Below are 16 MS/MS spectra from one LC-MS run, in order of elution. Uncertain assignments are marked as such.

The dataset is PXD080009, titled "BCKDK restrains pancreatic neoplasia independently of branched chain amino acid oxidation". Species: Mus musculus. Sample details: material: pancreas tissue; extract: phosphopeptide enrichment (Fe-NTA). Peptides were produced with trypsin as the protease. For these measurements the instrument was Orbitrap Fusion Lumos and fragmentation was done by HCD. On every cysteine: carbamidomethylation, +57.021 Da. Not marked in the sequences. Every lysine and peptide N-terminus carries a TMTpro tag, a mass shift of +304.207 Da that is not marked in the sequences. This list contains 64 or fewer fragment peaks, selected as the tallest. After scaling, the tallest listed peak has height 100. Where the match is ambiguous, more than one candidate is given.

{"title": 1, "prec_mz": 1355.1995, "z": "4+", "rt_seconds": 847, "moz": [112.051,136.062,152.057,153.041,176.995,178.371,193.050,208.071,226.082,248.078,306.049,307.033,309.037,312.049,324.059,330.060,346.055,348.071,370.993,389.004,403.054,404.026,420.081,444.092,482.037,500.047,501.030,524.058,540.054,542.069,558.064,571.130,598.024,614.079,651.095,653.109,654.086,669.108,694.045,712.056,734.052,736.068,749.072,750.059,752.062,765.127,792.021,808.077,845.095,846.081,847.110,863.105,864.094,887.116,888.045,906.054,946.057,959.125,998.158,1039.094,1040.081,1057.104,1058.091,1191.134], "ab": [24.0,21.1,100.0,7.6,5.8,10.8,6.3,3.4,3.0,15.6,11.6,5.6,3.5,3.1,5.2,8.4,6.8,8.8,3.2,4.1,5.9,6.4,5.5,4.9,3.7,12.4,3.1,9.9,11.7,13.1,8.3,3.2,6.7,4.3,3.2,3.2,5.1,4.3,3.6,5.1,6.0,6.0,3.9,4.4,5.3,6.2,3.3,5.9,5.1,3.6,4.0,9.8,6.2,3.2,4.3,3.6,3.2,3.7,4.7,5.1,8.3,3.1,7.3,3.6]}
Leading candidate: no reliable match

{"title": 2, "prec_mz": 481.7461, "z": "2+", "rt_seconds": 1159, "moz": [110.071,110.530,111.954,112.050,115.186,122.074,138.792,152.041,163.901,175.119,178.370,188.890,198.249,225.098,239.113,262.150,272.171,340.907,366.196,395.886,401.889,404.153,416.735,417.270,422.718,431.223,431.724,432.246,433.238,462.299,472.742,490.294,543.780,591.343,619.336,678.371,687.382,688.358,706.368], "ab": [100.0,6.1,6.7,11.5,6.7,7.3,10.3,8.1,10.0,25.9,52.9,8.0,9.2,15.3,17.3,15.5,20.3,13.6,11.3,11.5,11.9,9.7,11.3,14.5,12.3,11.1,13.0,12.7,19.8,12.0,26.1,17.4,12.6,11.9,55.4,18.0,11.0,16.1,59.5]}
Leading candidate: no peptide assigned

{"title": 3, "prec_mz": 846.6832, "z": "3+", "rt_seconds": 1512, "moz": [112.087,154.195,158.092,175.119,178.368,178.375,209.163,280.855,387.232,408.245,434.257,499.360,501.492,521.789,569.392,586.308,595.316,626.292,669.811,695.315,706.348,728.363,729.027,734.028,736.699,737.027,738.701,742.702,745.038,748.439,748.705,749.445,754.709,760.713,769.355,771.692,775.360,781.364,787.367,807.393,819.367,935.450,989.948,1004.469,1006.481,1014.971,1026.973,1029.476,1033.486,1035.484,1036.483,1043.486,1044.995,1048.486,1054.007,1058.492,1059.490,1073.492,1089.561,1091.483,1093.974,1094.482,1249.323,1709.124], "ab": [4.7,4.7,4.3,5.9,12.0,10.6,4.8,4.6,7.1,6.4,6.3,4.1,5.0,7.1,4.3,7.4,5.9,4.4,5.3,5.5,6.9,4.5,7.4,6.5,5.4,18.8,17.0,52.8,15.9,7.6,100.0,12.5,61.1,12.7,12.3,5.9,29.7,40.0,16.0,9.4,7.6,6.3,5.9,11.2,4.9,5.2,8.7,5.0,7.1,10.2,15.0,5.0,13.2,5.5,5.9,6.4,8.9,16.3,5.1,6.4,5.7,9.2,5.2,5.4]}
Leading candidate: no reliable match

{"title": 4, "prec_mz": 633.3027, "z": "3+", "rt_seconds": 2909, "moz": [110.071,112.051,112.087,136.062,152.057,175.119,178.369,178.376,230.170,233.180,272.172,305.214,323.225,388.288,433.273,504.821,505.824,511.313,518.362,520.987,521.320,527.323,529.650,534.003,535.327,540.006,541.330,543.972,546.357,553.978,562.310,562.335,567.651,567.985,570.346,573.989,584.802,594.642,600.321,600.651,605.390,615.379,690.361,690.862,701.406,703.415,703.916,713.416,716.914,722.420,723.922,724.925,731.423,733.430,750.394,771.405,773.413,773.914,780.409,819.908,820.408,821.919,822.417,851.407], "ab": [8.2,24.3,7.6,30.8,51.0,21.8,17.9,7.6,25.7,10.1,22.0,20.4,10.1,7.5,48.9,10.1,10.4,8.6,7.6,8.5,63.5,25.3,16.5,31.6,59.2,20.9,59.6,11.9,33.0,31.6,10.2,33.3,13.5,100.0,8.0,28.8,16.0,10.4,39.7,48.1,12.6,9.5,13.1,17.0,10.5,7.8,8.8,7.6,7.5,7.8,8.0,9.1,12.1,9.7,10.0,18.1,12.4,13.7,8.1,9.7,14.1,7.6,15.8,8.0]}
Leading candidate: none found

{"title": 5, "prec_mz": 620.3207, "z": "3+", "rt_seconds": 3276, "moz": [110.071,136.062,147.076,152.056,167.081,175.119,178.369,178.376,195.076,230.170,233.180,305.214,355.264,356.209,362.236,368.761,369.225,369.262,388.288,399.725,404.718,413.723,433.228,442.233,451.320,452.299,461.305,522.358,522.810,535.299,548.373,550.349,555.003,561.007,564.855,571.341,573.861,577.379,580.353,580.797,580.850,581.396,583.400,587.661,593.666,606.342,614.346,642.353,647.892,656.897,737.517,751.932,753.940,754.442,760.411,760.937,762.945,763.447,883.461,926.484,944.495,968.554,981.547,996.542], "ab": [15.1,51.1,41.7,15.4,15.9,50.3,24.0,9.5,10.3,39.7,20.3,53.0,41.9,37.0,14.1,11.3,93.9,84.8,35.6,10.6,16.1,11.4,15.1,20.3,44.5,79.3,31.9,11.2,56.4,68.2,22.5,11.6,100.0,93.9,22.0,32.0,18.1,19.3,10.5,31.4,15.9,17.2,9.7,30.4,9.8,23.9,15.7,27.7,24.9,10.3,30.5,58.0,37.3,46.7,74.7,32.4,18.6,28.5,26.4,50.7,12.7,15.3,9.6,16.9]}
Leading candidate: KPS[Phospho]PQPS[Phospho]PPR (0.60)
Marked peaks:
369.225 y3
369.262 b1^2
452.299 b3-H3PO4^2
760.411 y7-H3PO4
535.299 y5-H3PO4
305.214 whole tag
175.119 y1
737.517 b1
587.661 parent-H3PO4^3
564.855 b5-H3PO4^2

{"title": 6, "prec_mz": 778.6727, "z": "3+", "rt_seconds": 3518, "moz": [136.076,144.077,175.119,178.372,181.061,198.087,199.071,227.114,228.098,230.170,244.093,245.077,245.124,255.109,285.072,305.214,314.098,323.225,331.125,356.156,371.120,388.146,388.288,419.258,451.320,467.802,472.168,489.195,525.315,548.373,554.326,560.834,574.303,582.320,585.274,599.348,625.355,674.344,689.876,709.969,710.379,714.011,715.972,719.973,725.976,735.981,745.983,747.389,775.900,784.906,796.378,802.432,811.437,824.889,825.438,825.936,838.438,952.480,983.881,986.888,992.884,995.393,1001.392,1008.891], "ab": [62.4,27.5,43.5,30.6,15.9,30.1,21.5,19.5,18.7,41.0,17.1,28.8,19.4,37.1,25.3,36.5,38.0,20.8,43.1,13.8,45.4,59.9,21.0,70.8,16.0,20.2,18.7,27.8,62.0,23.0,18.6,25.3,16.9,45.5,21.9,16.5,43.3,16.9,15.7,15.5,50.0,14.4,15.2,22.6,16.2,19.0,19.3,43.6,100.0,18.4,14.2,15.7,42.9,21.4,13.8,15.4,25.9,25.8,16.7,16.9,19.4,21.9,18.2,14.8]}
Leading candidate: unassigned

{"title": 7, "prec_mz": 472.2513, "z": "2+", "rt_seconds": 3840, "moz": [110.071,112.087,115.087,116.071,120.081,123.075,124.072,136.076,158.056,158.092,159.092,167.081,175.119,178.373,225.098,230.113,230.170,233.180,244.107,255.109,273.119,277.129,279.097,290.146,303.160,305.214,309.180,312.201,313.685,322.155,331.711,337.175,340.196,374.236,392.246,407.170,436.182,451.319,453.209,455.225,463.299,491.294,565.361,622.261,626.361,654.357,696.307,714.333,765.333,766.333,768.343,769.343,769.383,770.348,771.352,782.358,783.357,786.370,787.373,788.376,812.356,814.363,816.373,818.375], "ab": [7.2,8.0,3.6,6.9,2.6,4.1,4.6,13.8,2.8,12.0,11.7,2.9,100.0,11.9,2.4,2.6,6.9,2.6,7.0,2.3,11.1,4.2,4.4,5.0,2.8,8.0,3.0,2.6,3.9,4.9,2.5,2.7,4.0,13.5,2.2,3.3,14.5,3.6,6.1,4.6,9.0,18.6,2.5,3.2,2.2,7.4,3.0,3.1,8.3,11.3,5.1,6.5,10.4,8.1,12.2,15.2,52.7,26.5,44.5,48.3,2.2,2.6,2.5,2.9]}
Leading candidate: none found

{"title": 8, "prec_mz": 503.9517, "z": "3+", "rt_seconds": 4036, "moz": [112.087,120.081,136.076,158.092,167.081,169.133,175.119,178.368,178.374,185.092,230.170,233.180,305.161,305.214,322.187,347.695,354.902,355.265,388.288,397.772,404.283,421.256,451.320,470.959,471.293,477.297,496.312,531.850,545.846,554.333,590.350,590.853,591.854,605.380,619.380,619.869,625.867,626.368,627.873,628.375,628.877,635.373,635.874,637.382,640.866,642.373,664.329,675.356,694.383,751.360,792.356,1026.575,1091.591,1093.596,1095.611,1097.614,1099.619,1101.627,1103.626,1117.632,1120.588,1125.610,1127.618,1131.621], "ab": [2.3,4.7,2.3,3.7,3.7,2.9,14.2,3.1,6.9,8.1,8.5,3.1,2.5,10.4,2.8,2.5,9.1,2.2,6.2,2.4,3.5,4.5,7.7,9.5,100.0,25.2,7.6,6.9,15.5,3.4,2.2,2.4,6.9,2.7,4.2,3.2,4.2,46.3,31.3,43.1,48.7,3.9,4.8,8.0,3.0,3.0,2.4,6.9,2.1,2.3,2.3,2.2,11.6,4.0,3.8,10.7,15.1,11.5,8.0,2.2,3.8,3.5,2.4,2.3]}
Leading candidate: KGAGS[Phospho]VFR (0.85)
Marked peaks:
471.293 parent-H3PO4^3
545.846 b6-H3PO4^2
175.119 y1
305.214 whole tag
496.312 b5-H3PO4^2
675.356 y7-H3PO4
120.081 Imm-F
421.256 y3
619.380 b7-H3PO4^2
158.092 y1-NH3
322.187 y2
305.161 y2-NH3
397.772 b2^2
112.087 Imm-R-NH3

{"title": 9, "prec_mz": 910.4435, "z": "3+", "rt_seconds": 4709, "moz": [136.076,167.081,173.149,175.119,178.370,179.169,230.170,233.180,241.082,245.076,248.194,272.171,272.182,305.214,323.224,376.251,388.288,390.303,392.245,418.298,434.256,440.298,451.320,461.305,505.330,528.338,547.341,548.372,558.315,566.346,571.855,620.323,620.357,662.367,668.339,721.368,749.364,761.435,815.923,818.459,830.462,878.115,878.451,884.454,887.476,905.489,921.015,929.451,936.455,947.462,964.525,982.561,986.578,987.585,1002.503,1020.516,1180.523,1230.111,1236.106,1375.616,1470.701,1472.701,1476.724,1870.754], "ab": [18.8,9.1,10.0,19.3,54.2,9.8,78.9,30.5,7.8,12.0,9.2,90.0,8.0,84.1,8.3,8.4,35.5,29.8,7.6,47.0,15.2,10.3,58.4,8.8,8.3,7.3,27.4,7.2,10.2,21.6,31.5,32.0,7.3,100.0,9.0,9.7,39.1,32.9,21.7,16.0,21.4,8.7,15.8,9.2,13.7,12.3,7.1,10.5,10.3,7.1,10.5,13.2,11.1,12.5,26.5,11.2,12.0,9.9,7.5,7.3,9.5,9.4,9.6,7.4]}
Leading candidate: no peptide assigned

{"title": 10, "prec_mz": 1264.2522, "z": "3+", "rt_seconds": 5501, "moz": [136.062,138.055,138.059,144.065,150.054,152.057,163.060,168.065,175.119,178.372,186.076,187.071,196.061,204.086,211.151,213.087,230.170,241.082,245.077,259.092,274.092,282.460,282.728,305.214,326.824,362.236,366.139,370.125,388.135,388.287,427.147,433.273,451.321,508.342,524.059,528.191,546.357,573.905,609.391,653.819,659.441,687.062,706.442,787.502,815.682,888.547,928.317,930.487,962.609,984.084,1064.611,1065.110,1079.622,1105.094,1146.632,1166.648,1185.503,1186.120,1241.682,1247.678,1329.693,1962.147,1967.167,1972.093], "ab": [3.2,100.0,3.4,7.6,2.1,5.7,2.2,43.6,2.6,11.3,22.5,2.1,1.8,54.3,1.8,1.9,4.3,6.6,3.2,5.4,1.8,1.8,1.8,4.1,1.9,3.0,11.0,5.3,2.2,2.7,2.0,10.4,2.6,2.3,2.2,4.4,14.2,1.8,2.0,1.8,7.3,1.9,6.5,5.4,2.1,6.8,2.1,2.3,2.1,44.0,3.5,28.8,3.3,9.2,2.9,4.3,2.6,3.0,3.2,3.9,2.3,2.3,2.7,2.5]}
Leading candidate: no confident match

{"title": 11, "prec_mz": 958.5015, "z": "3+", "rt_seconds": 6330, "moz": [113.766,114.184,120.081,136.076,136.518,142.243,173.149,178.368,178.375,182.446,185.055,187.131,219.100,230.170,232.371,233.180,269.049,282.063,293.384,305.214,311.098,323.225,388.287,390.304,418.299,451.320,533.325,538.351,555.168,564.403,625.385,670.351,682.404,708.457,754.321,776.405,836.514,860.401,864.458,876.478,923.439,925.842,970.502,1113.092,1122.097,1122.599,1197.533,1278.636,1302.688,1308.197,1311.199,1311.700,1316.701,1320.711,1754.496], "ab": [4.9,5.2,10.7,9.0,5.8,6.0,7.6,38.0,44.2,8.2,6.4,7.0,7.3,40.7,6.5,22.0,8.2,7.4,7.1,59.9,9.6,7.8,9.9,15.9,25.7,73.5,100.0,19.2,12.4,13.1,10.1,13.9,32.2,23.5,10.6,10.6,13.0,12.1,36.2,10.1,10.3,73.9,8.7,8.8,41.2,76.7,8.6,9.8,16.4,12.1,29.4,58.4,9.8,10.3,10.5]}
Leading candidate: none found

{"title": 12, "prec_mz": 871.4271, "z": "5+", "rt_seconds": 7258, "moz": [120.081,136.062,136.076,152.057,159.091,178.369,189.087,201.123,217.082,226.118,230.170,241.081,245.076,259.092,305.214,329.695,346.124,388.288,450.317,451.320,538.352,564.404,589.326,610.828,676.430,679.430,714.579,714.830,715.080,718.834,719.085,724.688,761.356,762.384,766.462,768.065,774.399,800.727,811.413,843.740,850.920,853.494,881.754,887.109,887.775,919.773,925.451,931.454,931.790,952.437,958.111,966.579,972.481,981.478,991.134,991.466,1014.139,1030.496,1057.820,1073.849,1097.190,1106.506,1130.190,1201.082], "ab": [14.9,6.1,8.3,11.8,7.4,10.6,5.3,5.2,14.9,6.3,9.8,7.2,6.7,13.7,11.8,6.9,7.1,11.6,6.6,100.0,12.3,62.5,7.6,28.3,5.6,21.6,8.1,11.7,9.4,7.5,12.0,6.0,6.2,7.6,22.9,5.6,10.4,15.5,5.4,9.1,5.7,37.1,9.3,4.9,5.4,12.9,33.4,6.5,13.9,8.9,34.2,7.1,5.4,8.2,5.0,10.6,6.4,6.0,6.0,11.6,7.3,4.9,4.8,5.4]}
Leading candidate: LYHGGYRS[Phospho]PQRPFPMIDENNDVSEEALSSDIK (0.95)
Marked peaks:
451.320 y1
564.404 y2
853.494 y5
958.111 b21^3
610.828 b8-H3PO4^2
766.462 y4
679.430 y3
800.727 b17^3
217.082 internal-SE
120.081 Imm-F
259.092 internal-EE
919.773 b20^3
305.214 whole tag
991.466 b22^3+i
881.754 b19^3
843.740 b18^3
136.076 Imm-Y
762.384 b16^3
241.081 internal-EE-H2O
346.124 internal-SEE
966.579 y6
245.076 internal-DE
226.118 internal-PQ
724.688 b15^3
972.481 b13^2
189.087 internal-SE-CO
201.123 internal-LS
991.134 b22^3

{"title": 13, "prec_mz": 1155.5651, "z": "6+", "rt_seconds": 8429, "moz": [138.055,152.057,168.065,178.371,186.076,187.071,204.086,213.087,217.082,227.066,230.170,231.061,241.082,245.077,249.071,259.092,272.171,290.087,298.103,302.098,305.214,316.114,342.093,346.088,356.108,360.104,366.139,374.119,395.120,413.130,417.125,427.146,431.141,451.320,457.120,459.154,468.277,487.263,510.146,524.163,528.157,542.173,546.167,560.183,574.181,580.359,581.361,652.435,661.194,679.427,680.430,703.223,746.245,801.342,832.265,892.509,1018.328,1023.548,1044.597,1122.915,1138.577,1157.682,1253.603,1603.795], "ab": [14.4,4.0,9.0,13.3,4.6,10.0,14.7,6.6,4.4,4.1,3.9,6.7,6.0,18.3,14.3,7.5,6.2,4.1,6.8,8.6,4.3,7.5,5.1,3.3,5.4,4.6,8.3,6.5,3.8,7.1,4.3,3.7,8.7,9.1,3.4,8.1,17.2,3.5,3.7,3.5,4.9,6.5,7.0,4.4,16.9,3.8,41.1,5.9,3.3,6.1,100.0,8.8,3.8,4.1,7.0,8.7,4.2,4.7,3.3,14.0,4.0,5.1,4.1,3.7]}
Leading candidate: not identified

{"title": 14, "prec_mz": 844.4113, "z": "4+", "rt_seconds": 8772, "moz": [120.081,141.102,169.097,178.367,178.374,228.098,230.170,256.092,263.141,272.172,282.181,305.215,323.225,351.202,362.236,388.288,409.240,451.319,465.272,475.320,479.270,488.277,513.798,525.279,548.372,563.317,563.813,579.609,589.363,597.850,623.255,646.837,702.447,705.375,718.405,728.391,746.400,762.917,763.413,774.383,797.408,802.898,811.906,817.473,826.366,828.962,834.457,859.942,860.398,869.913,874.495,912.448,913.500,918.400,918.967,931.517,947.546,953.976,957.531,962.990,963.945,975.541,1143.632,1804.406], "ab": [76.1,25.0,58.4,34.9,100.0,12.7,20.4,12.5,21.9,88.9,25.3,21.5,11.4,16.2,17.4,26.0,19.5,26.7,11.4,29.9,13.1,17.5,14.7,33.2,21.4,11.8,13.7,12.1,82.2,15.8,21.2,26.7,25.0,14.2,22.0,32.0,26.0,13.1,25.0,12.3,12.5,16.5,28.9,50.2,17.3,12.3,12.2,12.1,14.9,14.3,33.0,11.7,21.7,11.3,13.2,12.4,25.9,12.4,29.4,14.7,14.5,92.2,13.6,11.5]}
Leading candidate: unknown

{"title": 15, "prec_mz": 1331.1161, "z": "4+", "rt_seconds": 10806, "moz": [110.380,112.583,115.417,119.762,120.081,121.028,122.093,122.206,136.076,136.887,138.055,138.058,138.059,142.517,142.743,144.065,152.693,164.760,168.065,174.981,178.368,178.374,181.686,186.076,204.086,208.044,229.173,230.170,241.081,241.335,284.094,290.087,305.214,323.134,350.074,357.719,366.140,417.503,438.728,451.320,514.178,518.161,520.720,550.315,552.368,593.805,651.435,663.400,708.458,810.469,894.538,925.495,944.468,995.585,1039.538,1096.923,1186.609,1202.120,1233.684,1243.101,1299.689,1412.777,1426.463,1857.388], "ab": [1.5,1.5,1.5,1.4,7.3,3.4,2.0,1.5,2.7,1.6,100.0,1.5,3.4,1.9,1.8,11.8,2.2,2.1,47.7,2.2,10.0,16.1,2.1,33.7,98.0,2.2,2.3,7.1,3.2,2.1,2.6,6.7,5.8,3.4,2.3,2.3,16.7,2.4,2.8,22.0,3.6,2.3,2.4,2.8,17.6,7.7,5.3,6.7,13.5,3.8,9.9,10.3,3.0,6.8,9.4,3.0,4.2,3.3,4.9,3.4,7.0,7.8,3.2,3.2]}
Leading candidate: none found

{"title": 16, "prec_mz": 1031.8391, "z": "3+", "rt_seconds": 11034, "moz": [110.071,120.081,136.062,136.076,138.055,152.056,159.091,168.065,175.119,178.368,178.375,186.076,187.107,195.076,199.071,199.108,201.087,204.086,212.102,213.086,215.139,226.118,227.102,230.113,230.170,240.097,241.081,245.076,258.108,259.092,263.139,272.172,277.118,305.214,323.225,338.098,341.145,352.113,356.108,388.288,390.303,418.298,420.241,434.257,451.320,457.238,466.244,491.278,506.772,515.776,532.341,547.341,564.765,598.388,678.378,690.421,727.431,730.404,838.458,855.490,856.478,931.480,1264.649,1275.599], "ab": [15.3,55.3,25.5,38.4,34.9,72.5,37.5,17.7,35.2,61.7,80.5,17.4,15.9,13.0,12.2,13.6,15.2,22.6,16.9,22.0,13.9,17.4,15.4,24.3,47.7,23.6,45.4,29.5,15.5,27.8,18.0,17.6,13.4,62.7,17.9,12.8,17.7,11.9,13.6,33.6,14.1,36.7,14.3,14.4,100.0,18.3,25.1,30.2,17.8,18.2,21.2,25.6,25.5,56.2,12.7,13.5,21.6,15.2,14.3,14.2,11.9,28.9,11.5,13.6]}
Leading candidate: none found